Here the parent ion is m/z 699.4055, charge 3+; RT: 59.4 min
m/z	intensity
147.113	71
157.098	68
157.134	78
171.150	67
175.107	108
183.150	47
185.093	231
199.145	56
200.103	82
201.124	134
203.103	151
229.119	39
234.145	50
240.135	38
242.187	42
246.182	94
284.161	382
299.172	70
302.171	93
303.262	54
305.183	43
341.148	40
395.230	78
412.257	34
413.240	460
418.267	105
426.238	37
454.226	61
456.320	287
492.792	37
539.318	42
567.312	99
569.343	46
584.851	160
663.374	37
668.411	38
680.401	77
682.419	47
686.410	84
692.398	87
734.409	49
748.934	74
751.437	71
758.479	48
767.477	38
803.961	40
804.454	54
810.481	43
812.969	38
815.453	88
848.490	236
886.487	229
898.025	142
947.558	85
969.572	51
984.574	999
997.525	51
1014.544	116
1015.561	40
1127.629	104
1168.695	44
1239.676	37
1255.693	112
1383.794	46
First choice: TTVVAQLKQLQAETEPIVK (confidence 0.99)
Theoretical neutral mass: 2095.1889 Da
Error: +2.8 ppm
Explained intensity: 53%
Protein's organism: Homo sapiens
Marked peaks: 284.161 b(3)-H2O | 456.320 y(4) | 848.490 y(15)²⁺ | 185.093 b(2)-H2O | 886.487 y(8) | 203.103 b(2) | 898.025 y(16)²⁺ | 201.124 internal-TV | 1014.544 y(9) | 1255.693 y(11) | 175.107 a(2) | 1127.629 y(10) | 246.182 y(2) | 302.171 b(3) | 815.453 y(7) | 692.398 y(12)²⁺ | 947.558 y(17)²⁺ | 686.410 y(6) | 200.103 internal-AQ | 748.934 y(13)²⁺ | 147.113 y(1) | 299.172 internal-VAQ | 171.150 internal-VV-CO | 199.145 internal-VV | 804.454 y(14)-NH3²⁺ | 969.572 b(9) | 997.525 y(9)-NH3 | 1383.794 y(12) | 242.187 internal-LK | 803.961 y(14)-H2O²⁺ | 812.969 y(14)²⁺ | 412.257 b(8)-H2O²⁺

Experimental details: In terms of species, the sample is from Homo sapiens. Experimental condition: strain: U2OS; material: cells (histone gel bands from total extract). Peptides were generated by digestion with trypsin. Measured on Q Exactive HF (HCD).